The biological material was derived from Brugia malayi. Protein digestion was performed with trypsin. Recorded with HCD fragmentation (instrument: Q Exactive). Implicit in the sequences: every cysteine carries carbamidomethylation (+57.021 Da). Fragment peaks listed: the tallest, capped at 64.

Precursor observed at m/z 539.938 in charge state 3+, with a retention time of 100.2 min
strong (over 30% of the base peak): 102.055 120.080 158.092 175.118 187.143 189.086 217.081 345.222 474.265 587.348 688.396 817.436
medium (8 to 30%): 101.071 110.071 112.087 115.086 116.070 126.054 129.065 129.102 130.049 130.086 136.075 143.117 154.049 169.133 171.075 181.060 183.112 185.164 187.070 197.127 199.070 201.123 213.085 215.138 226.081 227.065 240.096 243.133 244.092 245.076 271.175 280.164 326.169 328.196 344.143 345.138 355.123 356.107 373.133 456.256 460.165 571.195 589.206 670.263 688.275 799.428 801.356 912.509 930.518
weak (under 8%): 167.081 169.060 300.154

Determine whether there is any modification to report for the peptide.
Modifications to report: none.

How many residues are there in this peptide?
Length: 14 residues.

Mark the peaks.
175.118: y1; 345.222: y3; 474.265: y4; 587.348: y5; 688.396: y6; 817.436: y7; 930.518: y8; 217.081: b2; 345.138: b3; 460.165: b4; 589.206: b5; 688.275: b6; 801.356: b7; 158.092: y1-17; 271.175: y2-17; 328.196: y3-17; 456.256: y4-18; 799.428: y7-18; 912.509: y8-18; 199.070: b2-18; 571.195: b5-18; 670.263: b6-18; 189.086: a2; 169.060: internal EG-18; 187.070: internal EG; 187.143: internal TI-28; 197.127: internal TI-18; 215.138: internal TI; 227.065: internal DE-18; 243.133: internal LE; 244.092: internal QD; 245.076: internal DE; 300.154: internal IEG; 344.143: internal DEV; 355.123: internal EQD-18; 373.133: internal EQD; 101.071: immonium Q; 102.055: immonium E; 112.087: immonium R-17

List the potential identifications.
SEQDEVLETIEGLR - 0.99